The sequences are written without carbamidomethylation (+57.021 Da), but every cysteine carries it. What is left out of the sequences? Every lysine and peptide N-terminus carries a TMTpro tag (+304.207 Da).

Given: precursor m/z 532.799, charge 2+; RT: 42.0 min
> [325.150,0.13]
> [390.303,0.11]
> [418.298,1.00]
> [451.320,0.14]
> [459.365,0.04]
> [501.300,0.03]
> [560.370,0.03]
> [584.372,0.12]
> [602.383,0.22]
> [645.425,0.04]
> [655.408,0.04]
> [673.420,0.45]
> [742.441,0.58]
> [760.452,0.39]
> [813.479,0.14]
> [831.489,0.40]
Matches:
#1 LPSASAQS [0.99]
Calculated mass: 1063.5834 Da | Matched intensity: 90% | Taxon: Homo sapiens
Peak identities: 418.298 -> b1 | 742.441 -> b5-18 | 673.420 -> b4 | 831.489 -> b6 | 760.452 -> b5 | 602.383 -> b3 | 813.479 -> b6-18 | 584.372 -> b3-18 | 390.303 -> a1 | 655.408 -> b4-18 | 645.425 -> a4

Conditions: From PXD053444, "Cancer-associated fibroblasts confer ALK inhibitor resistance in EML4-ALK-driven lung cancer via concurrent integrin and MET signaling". Sampled organism(s): Homo sapiens. Sample details: run type: fraction series; extract: whole proteome (no phospho-enrichment); tmt channels: vehicle (DMSO) or ALK inhibitor (AL1), monoculture or coculture with fibroblasts, 4 replicates each; fraction: 12. Cleaved with trypsin. Acquisition instrument: Q Exactive.